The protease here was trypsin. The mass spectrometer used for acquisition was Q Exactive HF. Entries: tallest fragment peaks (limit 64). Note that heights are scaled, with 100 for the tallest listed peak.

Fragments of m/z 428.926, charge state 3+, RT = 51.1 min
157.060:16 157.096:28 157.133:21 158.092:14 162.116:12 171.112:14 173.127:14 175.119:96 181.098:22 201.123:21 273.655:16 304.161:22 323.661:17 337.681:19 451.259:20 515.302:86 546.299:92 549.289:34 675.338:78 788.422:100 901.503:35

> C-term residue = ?
Arginine (R)

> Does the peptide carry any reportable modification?
No modification to report.

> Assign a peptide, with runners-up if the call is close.
VGVKIIEGGKER 99%

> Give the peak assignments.
788.422	y7
175.119	y1
546.299	y5
515.302	y9++
675.338	y6
901.503	y8
157.096	b2
304.161	y2
451.259	y8++
273.655	y5++
158.092	y1-NH3